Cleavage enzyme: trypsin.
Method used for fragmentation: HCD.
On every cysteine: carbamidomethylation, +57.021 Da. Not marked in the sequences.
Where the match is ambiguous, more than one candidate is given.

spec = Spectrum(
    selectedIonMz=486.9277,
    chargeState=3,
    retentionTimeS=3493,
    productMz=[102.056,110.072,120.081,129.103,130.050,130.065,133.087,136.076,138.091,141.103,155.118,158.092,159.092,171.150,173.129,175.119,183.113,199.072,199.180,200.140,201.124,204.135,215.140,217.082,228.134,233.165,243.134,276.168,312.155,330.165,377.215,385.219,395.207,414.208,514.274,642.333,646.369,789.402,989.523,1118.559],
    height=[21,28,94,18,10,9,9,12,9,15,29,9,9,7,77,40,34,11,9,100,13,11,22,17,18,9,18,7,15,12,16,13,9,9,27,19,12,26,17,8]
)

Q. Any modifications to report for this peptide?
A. No modifications to list.

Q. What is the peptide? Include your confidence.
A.
#1 NLIESLFQHTTR (prob. 99%)

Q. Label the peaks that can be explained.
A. 175.12 -> y1, 276.17 -> y2, 377.22 -> y3, 514.27 -> y4, 642.33 -> y5, 789.40 -> y6, 395.21 -> y6²⁺, 989.52 -> y8, 1118.56 -> y9, 228.13 -> b2, 158.09 -> y1-NH3, 200.14 -> a2, 173.13 -> internal SL-CO, 183.11 -> internal SL-H2O, 199.07 -> internal ES-H2O, 201.12 -> internal SL, 215.14 -> internal IE-CO, 217.08 -> internal ES, 243.13 -> internal IE, 312.16 -> internal IES-H2O, 330.17 -> internal IES, 102.06 -> immonium E, 110.07 -> immonium H, 120.08 -> immonium F

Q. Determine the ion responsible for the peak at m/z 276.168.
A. The peak at m/z 276.168 comes from y2, that is, the last 2 residues (TR), charge 1+.

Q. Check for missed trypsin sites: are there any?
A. No site was missed.

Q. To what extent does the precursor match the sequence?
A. Taking 486.9282 as the calculated m/z, the error equals -1.0 ppm.